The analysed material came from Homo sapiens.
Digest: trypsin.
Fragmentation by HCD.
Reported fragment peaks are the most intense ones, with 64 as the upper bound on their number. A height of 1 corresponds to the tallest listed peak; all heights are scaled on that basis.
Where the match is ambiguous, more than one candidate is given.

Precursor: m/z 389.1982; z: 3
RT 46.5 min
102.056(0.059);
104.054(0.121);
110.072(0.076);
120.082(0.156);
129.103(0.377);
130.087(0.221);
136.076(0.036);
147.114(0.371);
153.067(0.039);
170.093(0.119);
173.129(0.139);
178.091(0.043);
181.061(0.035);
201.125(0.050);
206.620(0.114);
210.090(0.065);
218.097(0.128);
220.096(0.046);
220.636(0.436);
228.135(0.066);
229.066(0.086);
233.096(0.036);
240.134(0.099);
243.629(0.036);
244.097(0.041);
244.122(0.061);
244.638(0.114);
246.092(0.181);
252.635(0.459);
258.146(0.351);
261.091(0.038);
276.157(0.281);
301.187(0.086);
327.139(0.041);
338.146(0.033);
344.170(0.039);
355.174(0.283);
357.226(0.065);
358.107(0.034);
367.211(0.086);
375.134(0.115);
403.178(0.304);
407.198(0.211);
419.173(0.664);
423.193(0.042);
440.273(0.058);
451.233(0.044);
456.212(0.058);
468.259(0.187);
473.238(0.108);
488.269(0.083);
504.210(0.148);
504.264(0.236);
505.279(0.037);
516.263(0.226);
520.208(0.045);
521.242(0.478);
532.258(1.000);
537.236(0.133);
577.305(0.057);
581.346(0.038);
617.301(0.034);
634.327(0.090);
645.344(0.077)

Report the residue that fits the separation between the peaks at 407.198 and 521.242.
Subtraction gives 114.044, which matches the residue mass of asparagine (N) (114.043).

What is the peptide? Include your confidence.
M[Oxidation]RDILNMEK (0.99)

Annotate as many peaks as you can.
147.11 [y(1) +K], 276.16 [y(2) +E], 407.20 [y(3) +M], 521.24 [y(4) +N], 634.33 [y(5) +L], 419.17 [b(3) +M[Oxidation]RD], 210.09 [b(3)^2], 532.26 [b(4) +I], 645.34 [b(5) +L], 129.10 [y(1)-H2O], 130.09 [y(1)-NH3], 258.15 [y(2)-H2O], 504.21 [y(4)-NH3], 617.30 [y(5)-NH3], 355.17 [b(3)-CH4SO], 468.26 [b(4)-CH4SO], 581.35 [b(5)-CH4SO], 504.26 [a(4)], 218.10 [internal NM-CO], 228.14 [internal LN], 233.10 [internal ME-CO], 246.09 [internal NM], 261.09 [internal ME], 375.13 [internal NME], 102.06 [imm E], 104.05 [imm M]

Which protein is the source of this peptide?
Carbamoyl-phosphate synthase [ammonia], mitochondrial (CPS1, P31327), residues 881 to 889.

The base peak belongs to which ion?
The peak at m/z 532.258 is the ion b(4), which here means the first 4 residues (MRDI), charge 1+.

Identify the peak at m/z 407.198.
m/z 407.198: y(3), the last 3 residues (MEK), charge 1+.

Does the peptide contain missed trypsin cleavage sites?
1, after R2.